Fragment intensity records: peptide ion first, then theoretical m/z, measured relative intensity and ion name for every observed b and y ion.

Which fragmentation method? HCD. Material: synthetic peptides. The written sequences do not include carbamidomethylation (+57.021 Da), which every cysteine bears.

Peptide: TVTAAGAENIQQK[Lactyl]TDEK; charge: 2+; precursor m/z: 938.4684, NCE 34
[147.113,0.40] [y1]
[201.123,1.00] [b2]
[276.155,0.31] [y2]
[302.171,0.51] [b3]
[373.208,0.17] [b4]
[391.182,0.28] [y3]
[444.245,0.08] [b5]
[492.230,0.59] [y4]
[501.267,0.06] [b6]
[692.346,0.80] [y5]
[820.405,0.48] [y6]
[928.473,0.07] [b10]
[948.463,0.61] [y7]
[1061.547,0.32] [y8]
[1175.590,0.52] [y9]
[1304.633,0.53] [y10]
[1375.670,0.32] [y11]
[1432.691,0.84] [y12]
[1503.729,0.44] [y13]
[1574.766,0.15] [y14]

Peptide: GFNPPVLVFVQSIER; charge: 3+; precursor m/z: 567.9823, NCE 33
[175.119,0.33] [y1]
[205.097,0.20] [b2]
[304.162,0.15] [y2]
[417.246,0.11] [y3]
[504.278,0.71] [y4]
[632.336,1.00] [y5]
[692.403,0.30] [y12 2+]
[725.398,0.17] [b7]
[731.405,0.63] [y6]
[824.466,0.20] [b8]
[878.473,0.69] [y7]
[977.541,0.21] [y8]
[1090.625,0.14] [y9]
[1189.694,0.10] [y10]
[1286.747,0.20] [y11]

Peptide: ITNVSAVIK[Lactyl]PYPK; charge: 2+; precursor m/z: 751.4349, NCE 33
[147.113,0.12] [y1]
[215.139,0.04] [b2]
[244.166,0.03] [y2]
[428.250,0.03] [b4]
[515.282,0.14] [b5]
[586.320,0.11] [b6]
[685.388,0.07] [b7]
[817.482,0.68] [y6]
[916.550,0.52] [y7]
[987.587,1.00] [y8]

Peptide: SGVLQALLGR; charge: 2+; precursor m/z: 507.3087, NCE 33
[145.061,0.08] [b2]
[175.119,0.43] [y1]
[232.140,0.15] [y2]
[244.129,0.79] [b3]
[345.224,0.21] [y3]
[357.213,0.08] [b4]
[458.309,0.32] [y4]
[529.346,1.00] [y5]
[556.309,0.10] [b6]
[657.404,0.97] [y6]
[669.393,0.09] [b7]
[770.488,0.83] [y7]

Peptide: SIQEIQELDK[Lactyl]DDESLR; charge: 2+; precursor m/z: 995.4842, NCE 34
[175.119,0.35] [y1]
[201.123,0.36] [b2]
[288.203,0.05] [y2]
[329.182,0.58] [b3]
[375.235,0.28] [y3]
[458.225,0.84] [b4]
[504.278,0.46] [y4]
[571.309,0.10] [b5]
[619.305,0.48] [y5]
[734.332,0.36] [y6]
[828.410,0.06] [b7]
[934.448,0.79] [y7]
[1049.475,0.90] [y8]
[1162.559,0.85] [y9]
[1291.601,0.98] [y10]
[1419.660,1.00] [y11]
[1532.744,0.48] [y12]
[1661.786,0.28] [y13]